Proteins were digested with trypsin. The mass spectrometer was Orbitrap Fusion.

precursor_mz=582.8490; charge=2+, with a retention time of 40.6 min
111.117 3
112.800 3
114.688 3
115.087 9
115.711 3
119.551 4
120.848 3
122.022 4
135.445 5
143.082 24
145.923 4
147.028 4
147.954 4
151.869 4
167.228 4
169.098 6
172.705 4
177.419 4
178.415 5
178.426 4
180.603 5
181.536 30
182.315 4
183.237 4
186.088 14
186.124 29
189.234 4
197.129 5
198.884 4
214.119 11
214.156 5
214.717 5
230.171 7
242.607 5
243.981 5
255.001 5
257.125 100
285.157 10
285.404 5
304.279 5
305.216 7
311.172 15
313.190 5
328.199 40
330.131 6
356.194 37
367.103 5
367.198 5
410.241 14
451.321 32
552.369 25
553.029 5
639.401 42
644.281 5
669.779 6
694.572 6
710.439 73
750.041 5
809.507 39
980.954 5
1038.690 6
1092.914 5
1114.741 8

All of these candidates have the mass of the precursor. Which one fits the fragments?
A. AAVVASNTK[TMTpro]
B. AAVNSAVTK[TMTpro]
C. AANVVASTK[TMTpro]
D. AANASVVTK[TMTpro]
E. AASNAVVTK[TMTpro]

AANVVASTK[TMTpro], choice C. b and y ions with a match: 3 for A, 5 for B, 8 for C, 4 for D and 3 for E.

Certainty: 0.99
Ions assigned:
- a(2), 115.087
- b(2), 143.082
- internal AN, 186.088
- internal NV-CO, 186.124
- internal NV, 214.119
- b(3), 257.125
- internal ANV, 285.157
- whole tag, 305.216
- internal NVV, 313.190
- a(4), 328.199
- b(4), 356.194
- y(1), 451.321
- y(2), 552.369
- y(3), 639.401
- y(4), 710.439
- y(5), 809.507